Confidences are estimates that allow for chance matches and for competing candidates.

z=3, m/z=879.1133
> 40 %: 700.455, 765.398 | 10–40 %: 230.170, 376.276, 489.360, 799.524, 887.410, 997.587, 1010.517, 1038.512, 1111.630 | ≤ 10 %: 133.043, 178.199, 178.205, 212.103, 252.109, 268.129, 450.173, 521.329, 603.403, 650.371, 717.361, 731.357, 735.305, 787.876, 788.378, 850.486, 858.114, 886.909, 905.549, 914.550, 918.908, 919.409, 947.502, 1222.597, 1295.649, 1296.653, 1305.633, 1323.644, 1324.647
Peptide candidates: {"K[TMT6plex]YEDIC[Carbamidomethyl]PSTHNM[Oxidation]DVPNIK[TMT6plex]": "moderate", "[TMT6plex]-KYEDIC[Carbamidomethyl]PSTHNM[Oxidation]DVPNIK[TMT6plex]": "very low"}
These differ only in where the modification sits.
Labelled peaks, taking the likeliest candidate: 376.276 y1, 489.360 y2, 603.403 y3, 700.455 y4, 799.524 y5, 914.550 y6, 521.329 b2, 650.371 b3, 765.398 b4, 1038.512 b6, 1222.597 b8, 1323.644 b9, 787.876 b11^2, 918.908 b13^2, 997.587 y7-64, 1111.630 y8-64, 1305.633 b9-18, 1010.517 a6, 1295.649 a9, 212.103 internal PN, 252.109 internal HN, 133.043 Imm-C(cam), 230.170 cleaved tag, 919.409 b13^2 iso1, 1296.653 a9 iso1, 1324.647 b9 iso1

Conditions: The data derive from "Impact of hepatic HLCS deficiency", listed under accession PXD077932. The sample under study is from Mus musculus. The digest was prepared with trypsin. Instrument and fragmentation method: Orbitrap Fusion Lumos, HCD.